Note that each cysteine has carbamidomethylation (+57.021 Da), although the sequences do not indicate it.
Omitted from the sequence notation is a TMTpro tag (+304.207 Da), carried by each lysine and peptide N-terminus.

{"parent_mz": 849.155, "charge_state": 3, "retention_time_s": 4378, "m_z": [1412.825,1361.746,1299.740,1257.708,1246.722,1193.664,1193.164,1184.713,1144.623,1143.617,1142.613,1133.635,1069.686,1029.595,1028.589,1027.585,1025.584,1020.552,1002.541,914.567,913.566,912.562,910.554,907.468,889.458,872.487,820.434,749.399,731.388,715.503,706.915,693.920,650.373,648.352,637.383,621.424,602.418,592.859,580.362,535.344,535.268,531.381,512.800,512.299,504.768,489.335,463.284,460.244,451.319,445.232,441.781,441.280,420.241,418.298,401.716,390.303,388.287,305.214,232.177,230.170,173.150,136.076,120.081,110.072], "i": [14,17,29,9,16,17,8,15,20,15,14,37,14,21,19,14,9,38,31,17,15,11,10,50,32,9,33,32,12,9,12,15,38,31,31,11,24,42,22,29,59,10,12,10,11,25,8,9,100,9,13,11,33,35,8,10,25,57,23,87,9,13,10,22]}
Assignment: DDLTASLILN[+0.9840]DKGEK
Match probability: 99%
Molecular formula: C93[13C]21H192N20[15N]6O37
Matched intensity: 57%
Bond coverage: 14 of 14
Measured neutral mass: 2544.443 Da
Residues whose order the peaks leave open: none
Assignments: 451.319: y(1) +K, 580.362: y(2) +E, 637.383: y(3) +G, 1069.686: y(4) +K, 535.344: y(4) 2+, 1184.713: y(5) +D, 592.859: y(5) 2+, 1299.740: y(6) +N[+0.9840], 650.373: y(6) 2+, 1412.825: y(7) +L, 706.915: y(7) 2+, 420.241: b(1) +D, 535.268: b(2) +D, 648.352: b(3) +L, 749.399: b(4) +T, 820.434: b(5) +A, 907.468: b(6) +S, 1020.552: b(7) +L, 1133.635: b(8) +I, 1246.722: b(9) +L, 1361.746: b(10) +N[+0.9840], 731.388: b(4)-H2O, 889.458: b(6)-H2O, 1002.541: b(7)-H2O, 305.214: tag ion

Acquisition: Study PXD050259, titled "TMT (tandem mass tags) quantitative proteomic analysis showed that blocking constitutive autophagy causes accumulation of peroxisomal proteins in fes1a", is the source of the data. The sample is from Arabidopsis thaliana. Conditions of this sample: material: seedlings; medium: MS solid medium. The proteins were cleaved with trypsin. Peptides were fragmented with HCD and the spectra were recorded on Q Exactive HF.